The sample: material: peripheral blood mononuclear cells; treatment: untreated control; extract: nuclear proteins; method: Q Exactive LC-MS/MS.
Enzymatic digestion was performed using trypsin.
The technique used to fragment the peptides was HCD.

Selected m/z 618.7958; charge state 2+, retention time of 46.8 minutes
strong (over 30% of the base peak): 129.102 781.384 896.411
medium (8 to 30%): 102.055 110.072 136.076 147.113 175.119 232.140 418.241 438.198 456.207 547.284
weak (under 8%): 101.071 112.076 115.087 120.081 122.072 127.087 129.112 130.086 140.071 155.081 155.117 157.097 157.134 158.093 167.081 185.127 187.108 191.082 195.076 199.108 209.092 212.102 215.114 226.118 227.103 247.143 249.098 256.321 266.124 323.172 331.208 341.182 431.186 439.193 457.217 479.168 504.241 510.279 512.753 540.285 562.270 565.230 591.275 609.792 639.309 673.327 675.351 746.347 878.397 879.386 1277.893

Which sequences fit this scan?
[Gln->pyro-Glu]-QTKDYAESVGR [0.99]

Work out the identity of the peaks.
175.119 (y1), 232.140 (y2), 331.208 (y3), 418.241 (y4), 547.284 (y5), 781.384 (y7), 896.411 (y8), 512.753 (y9^2), 341.182 (b3), 456.207 (b4), 158.093 (y1-NH3), 215.114 (y2-NH3), 878.397 (y8-H2O), 879.386 (y8-NH3), 504.241 (y9-NH3^2), 195.076 (b2-H2O), 323.172 (b3-H2O), 438.198 (b4-H2O), 609.792 (precursor-H2O^2), 129.102 (internal VG-CO), 157.097 (internal VG), 187.108 (internal SV), 101.071 (imm Q), 102.055 (imm E), 129.112 (imm R), 136.076 (imm Y)

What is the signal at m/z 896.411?
The signal at m/z 896.411 corresponds to y8, namely the last 8 residues (DYAESVGR), charge 1+.